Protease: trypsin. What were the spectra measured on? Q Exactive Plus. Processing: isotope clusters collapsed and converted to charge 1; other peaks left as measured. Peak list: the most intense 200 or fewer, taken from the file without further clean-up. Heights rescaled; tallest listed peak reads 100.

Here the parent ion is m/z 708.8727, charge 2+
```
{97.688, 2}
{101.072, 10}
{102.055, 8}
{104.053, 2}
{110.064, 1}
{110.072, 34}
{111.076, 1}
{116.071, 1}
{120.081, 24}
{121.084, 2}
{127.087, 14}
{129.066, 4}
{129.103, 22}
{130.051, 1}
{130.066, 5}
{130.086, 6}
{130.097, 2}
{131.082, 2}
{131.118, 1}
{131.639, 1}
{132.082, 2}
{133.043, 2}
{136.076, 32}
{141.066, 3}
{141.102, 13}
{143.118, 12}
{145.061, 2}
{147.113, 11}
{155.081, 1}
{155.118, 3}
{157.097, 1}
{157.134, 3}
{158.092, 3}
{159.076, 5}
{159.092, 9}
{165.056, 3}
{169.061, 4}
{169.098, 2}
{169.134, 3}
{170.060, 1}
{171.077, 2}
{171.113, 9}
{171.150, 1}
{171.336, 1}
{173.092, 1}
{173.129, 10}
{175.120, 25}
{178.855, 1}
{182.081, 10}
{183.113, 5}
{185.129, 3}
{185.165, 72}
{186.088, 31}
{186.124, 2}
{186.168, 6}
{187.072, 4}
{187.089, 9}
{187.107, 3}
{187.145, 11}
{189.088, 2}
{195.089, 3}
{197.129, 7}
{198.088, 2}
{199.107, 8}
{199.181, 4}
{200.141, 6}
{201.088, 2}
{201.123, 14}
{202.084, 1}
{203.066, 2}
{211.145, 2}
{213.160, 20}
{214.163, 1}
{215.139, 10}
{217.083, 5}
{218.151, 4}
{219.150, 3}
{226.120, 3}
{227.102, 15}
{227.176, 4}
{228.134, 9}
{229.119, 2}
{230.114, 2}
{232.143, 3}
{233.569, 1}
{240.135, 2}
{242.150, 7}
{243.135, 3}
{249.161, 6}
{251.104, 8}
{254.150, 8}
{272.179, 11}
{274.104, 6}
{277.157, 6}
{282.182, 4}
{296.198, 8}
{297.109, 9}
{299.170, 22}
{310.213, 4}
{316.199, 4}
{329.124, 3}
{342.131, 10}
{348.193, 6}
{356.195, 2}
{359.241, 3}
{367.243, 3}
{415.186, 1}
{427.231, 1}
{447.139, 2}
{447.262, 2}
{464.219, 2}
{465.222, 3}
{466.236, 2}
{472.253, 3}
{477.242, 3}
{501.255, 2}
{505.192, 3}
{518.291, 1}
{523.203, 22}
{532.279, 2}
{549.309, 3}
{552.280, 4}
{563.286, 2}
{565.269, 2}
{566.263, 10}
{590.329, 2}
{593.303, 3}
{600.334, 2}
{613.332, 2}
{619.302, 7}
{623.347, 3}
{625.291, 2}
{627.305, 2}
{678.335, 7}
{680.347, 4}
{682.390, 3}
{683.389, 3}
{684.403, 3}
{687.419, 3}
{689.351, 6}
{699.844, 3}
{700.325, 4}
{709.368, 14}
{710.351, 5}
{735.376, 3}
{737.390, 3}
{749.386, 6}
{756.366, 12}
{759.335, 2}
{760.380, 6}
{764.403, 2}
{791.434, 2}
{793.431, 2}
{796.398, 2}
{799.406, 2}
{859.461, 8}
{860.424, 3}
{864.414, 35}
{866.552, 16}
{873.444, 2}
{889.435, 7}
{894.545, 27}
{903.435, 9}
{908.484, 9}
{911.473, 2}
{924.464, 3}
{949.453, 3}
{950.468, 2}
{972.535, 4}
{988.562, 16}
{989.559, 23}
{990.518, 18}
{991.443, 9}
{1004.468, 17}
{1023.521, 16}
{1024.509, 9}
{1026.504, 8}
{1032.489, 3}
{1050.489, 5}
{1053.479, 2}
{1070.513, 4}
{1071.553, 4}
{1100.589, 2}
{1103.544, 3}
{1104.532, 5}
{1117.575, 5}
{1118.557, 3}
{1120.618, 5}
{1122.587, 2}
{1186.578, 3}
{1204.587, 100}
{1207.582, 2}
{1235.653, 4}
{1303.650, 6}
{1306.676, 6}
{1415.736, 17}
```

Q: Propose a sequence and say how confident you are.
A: LVSIDRPLPEDY
How sure: very strong

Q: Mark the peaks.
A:
imm. E 102.055
imm. Y 136.076
y1+ 182.081
a2+ 185.165
a2+ isotope 186.168
b2+ 213.160
b2+ isotope 214.163
b3-H2O+ 282.182
y2+ 297.109
internal PED 342.131
internal RPL 367.243
internal SIDR 472.253
y4-H2O+ 505.192
y4+ 523.203
b6+ 684.403
y7+ 889.435
b8+ 894.545
y8+ 1004.468
b10+ 1120.618
y10-H2O+ 1186.578
y10+ 1204.587
b11+ 1235.653
y11+ 1303.650

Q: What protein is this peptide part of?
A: Helix-turn-helix domain-containing protein (HWQ14_16975, A0A7H8UKM2), residues 200 to 211.